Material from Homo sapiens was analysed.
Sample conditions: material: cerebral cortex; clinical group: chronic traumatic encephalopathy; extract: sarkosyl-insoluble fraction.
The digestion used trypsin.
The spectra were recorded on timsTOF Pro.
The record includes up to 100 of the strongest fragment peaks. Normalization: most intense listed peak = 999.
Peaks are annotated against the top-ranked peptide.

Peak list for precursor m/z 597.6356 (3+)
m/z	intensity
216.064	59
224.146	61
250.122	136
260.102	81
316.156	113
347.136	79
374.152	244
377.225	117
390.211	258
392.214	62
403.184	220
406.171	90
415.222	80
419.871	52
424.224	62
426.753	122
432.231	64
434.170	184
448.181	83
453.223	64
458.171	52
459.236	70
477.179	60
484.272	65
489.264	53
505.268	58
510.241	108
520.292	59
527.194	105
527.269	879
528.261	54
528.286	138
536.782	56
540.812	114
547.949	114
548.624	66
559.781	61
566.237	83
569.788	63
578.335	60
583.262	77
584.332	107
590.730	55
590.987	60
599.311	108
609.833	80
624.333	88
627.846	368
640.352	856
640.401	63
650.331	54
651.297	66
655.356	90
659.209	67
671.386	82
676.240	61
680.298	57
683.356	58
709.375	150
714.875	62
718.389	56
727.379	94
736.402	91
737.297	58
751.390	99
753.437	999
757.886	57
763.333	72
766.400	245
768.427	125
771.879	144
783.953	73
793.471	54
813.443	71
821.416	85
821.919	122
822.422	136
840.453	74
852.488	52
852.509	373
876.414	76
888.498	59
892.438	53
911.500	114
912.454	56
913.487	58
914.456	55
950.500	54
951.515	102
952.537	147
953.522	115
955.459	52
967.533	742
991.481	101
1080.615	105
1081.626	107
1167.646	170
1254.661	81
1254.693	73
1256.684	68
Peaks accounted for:
390.211 y3 +QSR
527.269 y4 +H
640.352 y5 +L
753.437 y6 +L
377.225 y6^2+
852.509 y7 +V
426.753 y7^2+
967.533 y8 +D
484.272 y8^2+
1080.615 y9 +I
540.812 y9^2+
1167.646 y10 +S
584.332 y10^2+
1254.693 y11 +S
627.846 y11^2+
709.375 y12^2+ +Y
766.400 y13^2+ +N
260.102 b2 +MQ
374.152 b3 +N
510.241 y4-NH3
736.402 y6-NH3
950.500 y8-NH3
757.886 y13-NH3^2+
821.416 y14-H2O^2+
821.919 y14-NH3^2+
403.184 int SSID
406.171 int QNY
415.222 int SIDV
822.422 y14-NH3^2+ isotope
1081.626 y9 isotope
What it could be:
* MQNYSSIDVLLHQSR (0.99)
Modifications: none; Calculated mass: 1789.8781 Da; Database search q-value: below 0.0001; Protein match: DNA-dependent protein kinase catalytic subunit (PRKDC, P78527); Protein's organism: Homo sapiens; Order not shown by the fragments: M1-Q2, Q13-R15